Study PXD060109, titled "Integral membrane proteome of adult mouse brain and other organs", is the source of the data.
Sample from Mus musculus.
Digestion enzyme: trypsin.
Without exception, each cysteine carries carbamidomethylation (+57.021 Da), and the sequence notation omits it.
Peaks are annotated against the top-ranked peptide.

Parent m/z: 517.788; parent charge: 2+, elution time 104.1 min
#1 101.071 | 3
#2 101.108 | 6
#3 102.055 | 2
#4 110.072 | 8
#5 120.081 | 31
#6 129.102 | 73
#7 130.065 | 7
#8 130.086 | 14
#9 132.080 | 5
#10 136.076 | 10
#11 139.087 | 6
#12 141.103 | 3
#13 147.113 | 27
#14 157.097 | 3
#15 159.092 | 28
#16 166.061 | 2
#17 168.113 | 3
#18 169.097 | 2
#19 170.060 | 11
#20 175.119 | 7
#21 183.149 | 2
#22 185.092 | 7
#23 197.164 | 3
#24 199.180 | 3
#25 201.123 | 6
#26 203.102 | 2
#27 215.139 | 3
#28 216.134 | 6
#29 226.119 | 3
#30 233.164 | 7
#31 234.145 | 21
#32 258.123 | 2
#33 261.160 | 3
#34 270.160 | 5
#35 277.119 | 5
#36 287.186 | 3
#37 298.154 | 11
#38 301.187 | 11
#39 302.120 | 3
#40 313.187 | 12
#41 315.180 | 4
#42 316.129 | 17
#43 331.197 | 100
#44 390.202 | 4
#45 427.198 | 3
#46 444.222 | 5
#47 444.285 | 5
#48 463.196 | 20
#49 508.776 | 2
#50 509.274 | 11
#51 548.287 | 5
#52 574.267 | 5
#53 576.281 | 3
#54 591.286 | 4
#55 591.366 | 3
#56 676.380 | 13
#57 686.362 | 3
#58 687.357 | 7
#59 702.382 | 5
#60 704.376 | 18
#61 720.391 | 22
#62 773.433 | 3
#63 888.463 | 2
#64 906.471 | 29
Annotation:
ion	m/z
a1	101.108
imm E	102.055
imm F	120.081
y1-H2O	129.102
y1-NH3	130.086
y1	147.113
internal-PS-CO	157.097
imm W	159.092
internal-PS	185.092
y2-H2O	216.134
internal-FI-CO	233.164
y2	234.145
internal-FI	261.160
internal-EF	277.119
a2	287.186
b2-NH3	298.154
y3-H2O	313.187
b2	315.180
internal-WE	316.129
y3	331.197
internal-EFI	390.202
b3-NH3	427.198
b3	444.222
y4	444.285
internal-WEF	463.196
precursor-H2O^2	508.776
precursor-NH3^2	509.274
b4-NH3	574.267
internal-WEFI	576.281
b4	591.286
a5	676.380
b5-H2O	686.362
b5-NH3	687.357
y6-H2O	702.382
b5	704.376
y6	720.391
b7	888.463
y7	906.471
Best hit: KWEFIPSK - 99%
Calculated mass: 1033.5597 Da
Bonds covered: 7 of 7
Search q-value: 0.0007
Neutral mass: 1033.561 Da
Peptide ends: one end was not made by the enzyme